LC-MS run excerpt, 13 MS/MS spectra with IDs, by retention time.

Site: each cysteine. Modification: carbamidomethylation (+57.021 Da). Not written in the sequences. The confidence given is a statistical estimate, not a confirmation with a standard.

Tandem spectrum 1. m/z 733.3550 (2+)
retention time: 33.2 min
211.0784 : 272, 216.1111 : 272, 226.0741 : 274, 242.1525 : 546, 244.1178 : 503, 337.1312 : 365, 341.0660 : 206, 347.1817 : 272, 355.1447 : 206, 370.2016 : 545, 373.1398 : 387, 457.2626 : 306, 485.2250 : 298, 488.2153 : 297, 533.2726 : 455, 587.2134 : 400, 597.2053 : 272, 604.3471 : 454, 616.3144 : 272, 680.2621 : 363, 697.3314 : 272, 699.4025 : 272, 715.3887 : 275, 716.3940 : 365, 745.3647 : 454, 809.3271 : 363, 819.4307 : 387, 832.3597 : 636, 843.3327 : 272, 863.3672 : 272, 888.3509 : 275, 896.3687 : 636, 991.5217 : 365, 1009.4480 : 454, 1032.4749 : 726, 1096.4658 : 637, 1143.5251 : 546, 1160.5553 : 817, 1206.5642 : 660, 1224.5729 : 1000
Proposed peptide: LQQSLSEM(+15.99)ADEAK (0.90)
Observed mass: 1464.695 Da
Assignments: 809.3271: y7, 896.3687: y8, 1009.4480: y9, 1096.4658: y10, 242.1525: b2, 370.2016: b3, 832.3597: y8-CH4SO, 1032.4749: y10-CH4SO

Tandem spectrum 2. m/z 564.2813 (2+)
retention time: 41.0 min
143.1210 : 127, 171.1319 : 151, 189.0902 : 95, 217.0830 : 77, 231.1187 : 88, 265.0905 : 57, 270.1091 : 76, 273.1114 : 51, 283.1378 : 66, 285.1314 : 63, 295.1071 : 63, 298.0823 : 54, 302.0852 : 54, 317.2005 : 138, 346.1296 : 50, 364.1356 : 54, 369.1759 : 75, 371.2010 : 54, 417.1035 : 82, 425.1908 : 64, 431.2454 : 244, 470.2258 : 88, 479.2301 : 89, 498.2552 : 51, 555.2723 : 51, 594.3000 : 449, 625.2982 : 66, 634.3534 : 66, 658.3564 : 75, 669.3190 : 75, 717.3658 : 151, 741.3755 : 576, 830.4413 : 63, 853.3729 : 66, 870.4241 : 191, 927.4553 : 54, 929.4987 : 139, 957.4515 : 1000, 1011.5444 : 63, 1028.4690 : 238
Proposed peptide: VASEFYNAAR (0.99)
Observed mass: 1126.548 Da
Assignments: 317.2005: y3, 431.2454: y4, 594.3000: y5, 741.3755: y6, 870.4241: y7, 957.4515: y8, 479.2301: y8^2+, 1028.4690: y9, 470.2258: y8-H2O^2+, 369.1759: b4-H2O, 143.1210: a2, 555.2723: parent-H2O^2+, 189.0902: int. SE-CO, 217.0830: int. SE

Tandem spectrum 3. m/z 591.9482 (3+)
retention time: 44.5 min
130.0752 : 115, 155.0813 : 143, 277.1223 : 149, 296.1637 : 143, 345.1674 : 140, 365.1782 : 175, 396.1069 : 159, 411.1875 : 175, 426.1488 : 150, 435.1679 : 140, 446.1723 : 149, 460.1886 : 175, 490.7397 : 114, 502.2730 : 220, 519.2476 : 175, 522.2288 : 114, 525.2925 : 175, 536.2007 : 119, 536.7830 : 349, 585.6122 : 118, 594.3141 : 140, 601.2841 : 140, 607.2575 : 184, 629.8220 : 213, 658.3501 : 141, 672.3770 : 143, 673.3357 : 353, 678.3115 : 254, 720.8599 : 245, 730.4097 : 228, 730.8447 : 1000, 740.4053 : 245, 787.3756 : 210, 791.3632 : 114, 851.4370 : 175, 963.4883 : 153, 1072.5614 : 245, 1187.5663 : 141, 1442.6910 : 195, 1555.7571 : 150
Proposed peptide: EAIDSADGFQNTHQIK (0.90)
Observed mass: 1772.823 Da
Assignments: 740.4053: y6, 1072.5614: y9, 536.7830: y9^2+, 1187.5663: y10, 629.8220: y11^2+, 673.3357: y12^2+, 730.8447: y13^2+, 787.3756: y14^2+, 851.4370: y7-NH3, 1442.6910: y13-H2O, 1555.7571: y14-H2O, 296.1637: b3-H2O, 411.1875: b4-H2O

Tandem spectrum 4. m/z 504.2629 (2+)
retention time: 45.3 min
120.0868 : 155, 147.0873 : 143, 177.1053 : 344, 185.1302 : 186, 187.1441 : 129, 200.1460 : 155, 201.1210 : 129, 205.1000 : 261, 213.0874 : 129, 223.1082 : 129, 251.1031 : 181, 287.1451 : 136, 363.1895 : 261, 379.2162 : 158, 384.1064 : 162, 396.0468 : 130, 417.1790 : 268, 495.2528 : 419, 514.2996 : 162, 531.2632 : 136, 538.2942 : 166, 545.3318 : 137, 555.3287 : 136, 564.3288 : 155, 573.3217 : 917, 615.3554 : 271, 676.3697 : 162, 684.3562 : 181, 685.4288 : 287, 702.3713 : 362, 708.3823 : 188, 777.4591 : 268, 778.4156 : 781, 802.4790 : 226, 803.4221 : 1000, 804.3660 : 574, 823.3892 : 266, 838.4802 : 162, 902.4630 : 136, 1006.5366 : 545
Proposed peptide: GFTEPLSEK (0.95)
Observed mass: 1006.511 Da
Assignments: 363.1895: y3, 573.3217: y5, 702.3713: y6, 803.4221: y7, 205.1000: b2, 684.3562: y6-H2O, 417.1790: b4-H2O, 177.1053: a2, 495.2528: parent-H2O^2+

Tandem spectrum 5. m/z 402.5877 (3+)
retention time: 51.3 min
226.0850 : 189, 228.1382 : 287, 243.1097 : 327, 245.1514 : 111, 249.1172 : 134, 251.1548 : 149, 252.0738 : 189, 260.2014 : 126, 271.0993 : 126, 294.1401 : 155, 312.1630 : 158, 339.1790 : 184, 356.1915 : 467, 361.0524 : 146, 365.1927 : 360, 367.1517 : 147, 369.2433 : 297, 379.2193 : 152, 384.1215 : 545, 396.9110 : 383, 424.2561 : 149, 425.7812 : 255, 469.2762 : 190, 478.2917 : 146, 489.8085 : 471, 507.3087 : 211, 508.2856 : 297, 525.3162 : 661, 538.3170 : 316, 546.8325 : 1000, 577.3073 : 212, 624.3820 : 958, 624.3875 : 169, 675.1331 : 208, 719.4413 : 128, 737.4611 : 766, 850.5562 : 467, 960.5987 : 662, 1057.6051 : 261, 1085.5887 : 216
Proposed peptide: LNQILVQHIK (0.99)
Observed mass: 1204.741 Da
Assignments: 260.2014: y2, 525.3162: y4, 624.3820: y5, 737.4611: y6, 369.2433: y6^2+, 850.5562: y7, 425.7812: y7^2+, 489.8085: y8^2+, 546.8325: y9^2+, 228.1382: b2, 356.1915: b3, 469.2762: b4, 507.3087: y4-H2O, 508.2856: y4-NH3, 538.3170: y9-NH3^2+, 396.9110: parent-NH3^3+, 243.1097: int. NQ, 365.1927: int. VQH

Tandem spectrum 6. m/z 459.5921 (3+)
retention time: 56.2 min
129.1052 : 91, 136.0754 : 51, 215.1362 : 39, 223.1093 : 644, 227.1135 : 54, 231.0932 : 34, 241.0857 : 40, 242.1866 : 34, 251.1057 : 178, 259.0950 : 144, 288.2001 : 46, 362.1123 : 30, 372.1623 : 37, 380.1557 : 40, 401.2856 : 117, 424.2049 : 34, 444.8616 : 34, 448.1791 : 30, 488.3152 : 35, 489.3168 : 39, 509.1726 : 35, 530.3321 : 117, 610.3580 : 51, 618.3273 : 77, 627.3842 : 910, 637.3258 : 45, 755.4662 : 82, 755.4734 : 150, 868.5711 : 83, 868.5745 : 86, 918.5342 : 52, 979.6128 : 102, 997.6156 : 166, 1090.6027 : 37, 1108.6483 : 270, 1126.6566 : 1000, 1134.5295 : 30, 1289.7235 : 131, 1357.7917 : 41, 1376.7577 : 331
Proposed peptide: SYEEIKPEIIR (0.99)
Observed mass: 1375.754 Da
Assignments: 288.2001: y2, 401.2856: y3, 530.3321: y4, 627.3842: y5, 755.4734: y6, 868.5711: y7, 997.6156: y8, 1126.6566: y9, 1289.7235: y10, 251.1057: b2, 610.3580: y5-NH3, 979.6128: y8-H2O, 1108.6483: y9-H2O, 223.1093: a2, 1376.7577: parent, 241.0857: int. EE-H2O, 242.1866: int. IK, 259.0950: int. EE, 136.0754: imm Y

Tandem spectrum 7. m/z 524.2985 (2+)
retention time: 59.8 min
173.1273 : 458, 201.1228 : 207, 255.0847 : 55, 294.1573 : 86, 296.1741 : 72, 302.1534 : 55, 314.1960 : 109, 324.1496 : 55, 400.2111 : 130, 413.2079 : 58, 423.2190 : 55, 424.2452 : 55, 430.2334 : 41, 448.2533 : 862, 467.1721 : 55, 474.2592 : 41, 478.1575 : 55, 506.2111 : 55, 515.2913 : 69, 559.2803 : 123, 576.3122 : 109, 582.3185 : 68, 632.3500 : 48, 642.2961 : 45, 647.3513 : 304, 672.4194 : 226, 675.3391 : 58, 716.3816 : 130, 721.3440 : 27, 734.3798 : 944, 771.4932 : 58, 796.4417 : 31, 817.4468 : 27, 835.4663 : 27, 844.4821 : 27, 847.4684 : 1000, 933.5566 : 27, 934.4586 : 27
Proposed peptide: SLLSAQPGFK (0.99)
Observed mass: 1046.582 Da
Assignments: 448.2533: y4, 576.3122: y5, 647.3513: y6, 734.3798: y7, 847.4684: y8, 201.1228: b2, 559.2803: y5-NH3, 582.3185: b6-H2O, 173.1273: a2, 515.2913: parent-H2O^2+

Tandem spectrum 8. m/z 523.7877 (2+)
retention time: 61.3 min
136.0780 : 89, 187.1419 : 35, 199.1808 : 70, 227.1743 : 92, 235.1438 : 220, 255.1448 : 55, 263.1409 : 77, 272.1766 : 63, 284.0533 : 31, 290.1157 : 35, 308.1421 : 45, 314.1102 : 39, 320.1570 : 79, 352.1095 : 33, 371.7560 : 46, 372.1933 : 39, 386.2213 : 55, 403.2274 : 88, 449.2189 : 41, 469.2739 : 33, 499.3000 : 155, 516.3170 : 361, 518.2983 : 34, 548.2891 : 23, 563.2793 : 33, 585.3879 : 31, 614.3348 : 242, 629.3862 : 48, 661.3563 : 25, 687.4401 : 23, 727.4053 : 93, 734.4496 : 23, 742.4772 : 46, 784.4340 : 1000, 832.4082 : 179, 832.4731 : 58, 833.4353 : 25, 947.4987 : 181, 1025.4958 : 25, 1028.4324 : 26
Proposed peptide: VYGLDINPR (0.99)
Observed mass: 1045.561 Da
Assignments: 272.1766: y2, 386.2213: y3, 499.3000: y4, 614.3348: y5, 727.4053: y6, 784.4340: y7, 947.4987: y8, 263.1409: b2, 320.1570: b3, 661.3563: b6, 255.1448: y2-NH3, 235.1438: a2, 136.0780: imm Y

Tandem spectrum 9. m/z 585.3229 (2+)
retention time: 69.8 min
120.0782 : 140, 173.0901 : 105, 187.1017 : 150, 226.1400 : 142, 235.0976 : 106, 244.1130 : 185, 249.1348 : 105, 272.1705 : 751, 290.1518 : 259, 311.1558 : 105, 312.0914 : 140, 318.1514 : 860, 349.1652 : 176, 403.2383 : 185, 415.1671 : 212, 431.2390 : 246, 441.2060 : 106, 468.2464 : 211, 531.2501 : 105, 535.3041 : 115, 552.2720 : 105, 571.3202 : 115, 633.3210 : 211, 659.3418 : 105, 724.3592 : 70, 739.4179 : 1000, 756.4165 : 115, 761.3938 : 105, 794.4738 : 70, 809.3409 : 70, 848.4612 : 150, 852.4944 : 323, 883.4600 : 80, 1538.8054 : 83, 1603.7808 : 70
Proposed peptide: M(+15.99)GLIPIAADPR (0.90)
Observed mass: 1168.631 Da
Assignments: 272.1705: y2, 739.4179: y7, 852.4944: y8, 318.1514: b3, 431.2390: b4, 441.2060: y4-NH3, 290.1518: a3, 403.2383: a4, 468.2464: int. PIAAD

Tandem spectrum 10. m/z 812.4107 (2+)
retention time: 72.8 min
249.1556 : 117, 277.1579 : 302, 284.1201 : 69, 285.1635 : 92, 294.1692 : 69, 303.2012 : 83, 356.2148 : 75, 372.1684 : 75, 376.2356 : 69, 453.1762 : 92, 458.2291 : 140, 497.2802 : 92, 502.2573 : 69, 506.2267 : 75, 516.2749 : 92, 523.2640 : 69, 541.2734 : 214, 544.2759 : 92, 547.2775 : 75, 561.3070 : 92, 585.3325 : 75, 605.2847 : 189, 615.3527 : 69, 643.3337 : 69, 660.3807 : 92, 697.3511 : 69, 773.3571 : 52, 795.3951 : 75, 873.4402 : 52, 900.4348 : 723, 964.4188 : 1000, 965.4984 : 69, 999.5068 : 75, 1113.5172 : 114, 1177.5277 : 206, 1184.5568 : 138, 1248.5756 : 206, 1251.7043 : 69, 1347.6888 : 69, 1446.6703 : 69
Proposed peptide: IYVANVPFDM(+15.99)PADR (0.90)
Species: Arabidopsis thaliana; Observed mass: 1622.807 Da
Assignments: 458.2291: y4, 605.2847: y5, 964.4188: y8, 1177.5277: y10, 1248.5756: y11, 277.1579: b2, 561.3070: b5, 660.3807: b6, 541.2734: y5-CH4SO, 544.2759: b5-NH3, 643.3337: b6-NH3, 249.1556: a2

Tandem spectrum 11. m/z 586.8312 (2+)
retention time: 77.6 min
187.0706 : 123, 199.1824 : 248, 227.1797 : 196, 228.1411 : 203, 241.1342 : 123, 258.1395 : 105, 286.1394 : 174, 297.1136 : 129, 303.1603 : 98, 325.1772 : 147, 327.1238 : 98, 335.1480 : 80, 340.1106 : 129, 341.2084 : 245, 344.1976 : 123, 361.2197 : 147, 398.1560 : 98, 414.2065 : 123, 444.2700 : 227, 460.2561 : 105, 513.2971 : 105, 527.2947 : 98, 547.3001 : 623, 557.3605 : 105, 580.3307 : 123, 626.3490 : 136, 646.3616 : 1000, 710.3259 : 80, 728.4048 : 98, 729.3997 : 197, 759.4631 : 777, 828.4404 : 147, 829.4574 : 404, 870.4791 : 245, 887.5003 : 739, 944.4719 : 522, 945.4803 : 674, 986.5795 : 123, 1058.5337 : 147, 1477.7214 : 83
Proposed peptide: DAVQLVWVSR (0.99)
Observed mass: 1171.648 Da
Assignments: 361.2197: y3, 547.3001: y4, 646.3616: y5, 759.4631: y6, 887.5003: y7, 986.5795: y8, 187.0706: b2, 286.1394: b3, 414.2065: b4, 626.3490: b6, 344.1976: y3-NH3, 870.4791: y7-NH3, 527.2947: int. QLVW

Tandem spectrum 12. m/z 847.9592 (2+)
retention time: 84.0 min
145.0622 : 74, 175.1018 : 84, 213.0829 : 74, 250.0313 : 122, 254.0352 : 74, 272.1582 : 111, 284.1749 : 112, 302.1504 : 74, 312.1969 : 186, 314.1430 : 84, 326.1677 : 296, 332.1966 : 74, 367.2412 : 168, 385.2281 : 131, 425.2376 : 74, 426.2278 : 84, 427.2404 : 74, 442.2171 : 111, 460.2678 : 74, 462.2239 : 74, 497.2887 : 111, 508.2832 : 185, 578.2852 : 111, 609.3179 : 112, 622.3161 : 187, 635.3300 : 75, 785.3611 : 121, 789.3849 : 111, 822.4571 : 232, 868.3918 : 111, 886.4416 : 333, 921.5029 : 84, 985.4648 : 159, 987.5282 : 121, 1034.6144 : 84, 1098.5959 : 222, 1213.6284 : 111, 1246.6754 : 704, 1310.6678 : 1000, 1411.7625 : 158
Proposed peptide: LGITPDLVTYNTM(+15.99)IK (0.90)
Observed mass: 1693.904 Da
Assignments: 508.2832: y4, 622.3161: y5, 886.4416: y7, 1098.5959: y9, 1213.6284: y10, 1310.6678: y11, 1246.6754: y11-CH4SO, 367.2412: b4-H2O, 312.1969: int. ITP

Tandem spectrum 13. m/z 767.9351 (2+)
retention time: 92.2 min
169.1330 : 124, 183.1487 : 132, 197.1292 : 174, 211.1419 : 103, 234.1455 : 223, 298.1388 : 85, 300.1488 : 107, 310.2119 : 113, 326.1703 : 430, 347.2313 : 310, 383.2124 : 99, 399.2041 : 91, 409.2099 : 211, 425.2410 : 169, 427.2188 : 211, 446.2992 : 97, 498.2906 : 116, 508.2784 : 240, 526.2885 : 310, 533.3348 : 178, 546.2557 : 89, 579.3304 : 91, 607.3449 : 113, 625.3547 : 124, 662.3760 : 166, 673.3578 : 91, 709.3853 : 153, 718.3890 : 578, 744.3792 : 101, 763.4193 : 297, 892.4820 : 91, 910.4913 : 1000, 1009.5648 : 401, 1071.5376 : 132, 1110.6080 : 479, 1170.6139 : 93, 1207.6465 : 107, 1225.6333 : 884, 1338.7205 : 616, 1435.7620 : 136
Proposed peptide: VPLDTVFTESVLSK (0.99)
Observed mass: 1533.856 Da
Assignments: 234.1455: y2, 347.2313: y3, 446.2992: y4, 533.3348: y5, 662.3760: y6, 763.4193: y7, 910.4913: y8, 1009.5648: y9, 1110.6080: y10, 1225.6333: y11, 1338.7205: y12, 1435.7620: y13, 718.3890: y13^2+, 197.1292: b2, 310.2119: b3, 425.2410: b4, 526.2885: b5, 625.3547: b6, 892.4820: y8-H2O, 709.3853: y13-H2O^2+, 508.2784: b5-H2O, 607.3449: b6-H2O, 1071.5376: b10-H2O, 1170.6139: b11-H2O, 169.1330: a2, 498.2906: a5, 326.1703: int. PLD, 427.2188: int. PLDT, 673.3578: int. PLDTVF

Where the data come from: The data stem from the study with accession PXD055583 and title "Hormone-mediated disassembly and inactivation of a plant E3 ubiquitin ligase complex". Sample species: Arabidopsis thaliana. Samples loaded on concentrator gel, in-gel trypsin digestion (Bruker Proteineer); nanoLC on BEH C18 column, 150 min gradient; TripleTOF 5600, positive ESI, information-dependent acquisition. Digestion of the proteins employed trypsin. Data acquired on TripleTOF 5600.